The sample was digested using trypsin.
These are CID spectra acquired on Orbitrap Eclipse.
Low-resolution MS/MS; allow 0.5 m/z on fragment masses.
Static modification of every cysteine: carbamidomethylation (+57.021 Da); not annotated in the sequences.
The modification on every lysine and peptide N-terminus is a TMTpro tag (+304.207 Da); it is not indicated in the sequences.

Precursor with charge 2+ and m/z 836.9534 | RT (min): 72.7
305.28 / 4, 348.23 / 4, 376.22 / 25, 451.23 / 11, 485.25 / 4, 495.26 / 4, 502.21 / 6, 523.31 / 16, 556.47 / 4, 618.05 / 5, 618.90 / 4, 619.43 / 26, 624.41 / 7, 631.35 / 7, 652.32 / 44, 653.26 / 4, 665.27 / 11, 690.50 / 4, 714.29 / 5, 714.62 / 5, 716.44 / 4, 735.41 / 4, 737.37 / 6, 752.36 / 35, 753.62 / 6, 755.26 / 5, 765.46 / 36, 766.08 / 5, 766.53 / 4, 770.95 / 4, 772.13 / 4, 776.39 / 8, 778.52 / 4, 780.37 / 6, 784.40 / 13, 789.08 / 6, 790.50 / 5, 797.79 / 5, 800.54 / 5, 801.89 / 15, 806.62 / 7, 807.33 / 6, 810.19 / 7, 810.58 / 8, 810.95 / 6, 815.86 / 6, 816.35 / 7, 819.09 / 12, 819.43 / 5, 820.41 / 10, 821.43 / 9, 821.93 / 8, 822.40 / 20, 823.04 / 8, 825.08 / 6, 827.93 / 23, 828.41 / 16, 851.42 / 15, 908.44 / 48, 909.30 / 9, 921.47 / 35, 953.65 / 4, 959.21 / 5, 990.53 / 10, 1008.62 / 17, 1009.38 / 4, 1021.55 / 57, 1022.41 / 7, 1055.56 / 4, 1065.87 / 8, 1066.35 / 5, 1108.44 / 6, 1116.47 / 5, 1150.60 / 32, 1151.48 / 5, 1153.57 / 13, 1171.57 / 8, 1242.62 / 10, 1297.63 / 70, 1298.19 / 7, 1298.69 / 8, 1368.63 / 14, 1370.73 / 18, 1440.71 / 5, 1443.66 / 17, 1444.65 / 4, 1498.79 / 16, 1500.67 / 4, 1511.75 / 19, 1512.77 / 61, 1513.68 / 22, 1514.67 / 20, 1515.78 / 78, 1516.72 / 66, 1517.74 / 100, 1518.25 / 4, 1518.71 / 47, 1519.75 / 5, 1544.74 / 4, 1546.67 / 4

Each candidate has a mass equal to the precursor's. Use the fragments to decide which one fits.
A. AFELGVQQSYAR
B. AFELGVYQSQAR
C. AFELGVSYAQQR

Best fit: C
b and y ions with a match: 14 for A, 13 for B and 19 for C.

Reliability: 0.99
Interpreted peaks:
a1	348.23
b1	376.22
y4-NH3	485.25
a2	495.26
y4	502.21
b2	523.31
a3	624.41
b3	652.32
b3+i	653.26
y5	665.27
y6-NH3	735.41
a4	737.37
y6	752.36
b4	765.46
b5	822.40
p-H2O^2	827.93
y7	851.42
y8	908.44
y8+i	909.30
b6	921.47
b7-H2O	990.53
b7	1008.62
y9	1021.55
y9+i	1022.41
y10	1150.60
y10+i	1151.48
b8-H2O	1153.57
b8	1171.57
b9	1242.62
y11	1297.63
b10	1370.73
b11	1498.79